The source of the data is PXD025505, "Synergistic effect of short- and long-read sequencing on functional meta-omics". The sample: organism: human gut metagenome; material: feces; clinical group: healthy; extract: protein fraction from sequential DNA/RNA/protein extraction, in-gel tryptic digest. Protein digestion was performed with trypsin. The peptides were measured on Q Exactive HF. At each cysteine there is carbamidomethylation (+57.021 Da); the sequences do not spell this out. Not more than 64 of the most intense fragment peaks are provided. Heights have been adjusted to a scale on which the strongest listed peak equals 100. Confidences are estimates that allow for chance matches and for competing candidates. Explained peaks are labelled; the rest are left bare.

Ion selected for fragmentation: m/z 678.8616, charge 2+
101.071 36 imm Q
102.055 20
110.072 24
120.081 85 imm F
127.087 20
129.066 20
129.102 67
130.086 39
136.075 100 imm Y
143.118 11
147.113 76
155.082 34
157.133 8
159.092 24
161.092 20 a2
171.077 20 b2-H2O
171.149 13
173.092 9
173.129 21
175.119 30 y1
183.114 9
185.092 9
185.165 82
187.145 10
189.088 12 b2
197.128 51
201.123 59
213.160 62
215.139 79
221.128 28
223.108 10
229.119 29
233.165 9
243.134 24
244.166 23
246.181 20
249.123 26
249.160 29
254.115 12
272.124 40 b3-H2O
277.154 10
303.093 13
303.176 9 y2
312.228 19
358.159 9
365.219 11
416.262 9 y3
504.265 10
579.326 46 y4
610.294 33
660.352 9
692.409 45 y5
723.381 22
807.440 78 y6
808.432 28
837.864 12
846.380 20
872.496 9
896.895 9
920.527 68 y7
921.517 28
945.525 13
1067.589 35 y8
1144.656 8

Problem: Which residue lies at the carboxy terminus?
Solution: Arginine, R.

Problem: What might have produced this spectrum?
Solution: TSTFLDIYIQR
Chance of being right: 99%

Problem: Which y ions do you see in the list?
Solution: y1, y2, y3, y4, y5, y6, y7 and y8.

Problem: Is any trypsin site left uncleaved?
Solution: Zero missed sites.